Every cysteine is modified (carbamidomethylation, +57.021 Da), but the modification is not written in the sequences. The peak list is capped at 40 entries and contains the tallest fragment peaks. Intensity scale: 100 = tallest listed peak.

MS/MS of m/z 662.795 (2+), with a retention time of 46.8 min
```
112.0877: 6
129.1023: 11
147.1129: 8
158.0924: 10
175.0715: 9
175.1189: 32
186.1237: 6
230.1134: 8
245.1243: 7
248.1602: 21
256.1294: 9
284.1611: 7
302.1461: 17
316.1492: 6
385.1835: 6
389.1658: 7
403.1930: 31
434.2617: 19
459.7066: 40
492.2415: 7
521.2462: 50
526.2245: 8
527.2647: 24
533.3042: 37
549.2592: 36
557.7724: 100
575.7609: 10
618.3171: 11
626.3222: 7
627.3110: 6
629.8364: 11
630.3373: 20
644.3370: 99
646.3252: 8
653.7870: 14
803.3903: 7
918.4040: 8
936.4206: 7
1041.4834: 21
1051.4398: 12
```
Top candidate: SSVDW(+15.99)DDRNSK
Confidence in the match: outside chance
Neutral mass: 1323.575 Da
Labelled peaks: 112.0877 [immonium R-NH3], 129.1023 [y1-H2O], 147.1129 [y1], 175.0715 [b2], 256.1294 [b3-H2O], 389.1658 [b4], 459.7066 [y7-H2O^2+], 526.2245 [y8^2+], 575.7609 [y9^2+], 653.7870 [prec-H2O^2+], 918.4040 [y7-H2O], 936.4206 [y7], 1051.4398 [y8]

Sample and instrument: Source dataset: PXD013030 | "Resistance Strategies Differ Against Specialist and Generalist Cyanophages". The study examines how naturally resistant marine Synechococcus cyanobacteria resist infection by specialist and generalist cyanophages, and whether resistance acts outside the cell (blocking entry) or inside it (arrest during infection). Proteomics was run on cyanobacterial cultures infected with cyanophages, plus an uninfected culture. The sample: organism: Synechococcus; treatment: cyanophage infection. The sample was digested using trypsin. Setup: Q Exactive, HCD.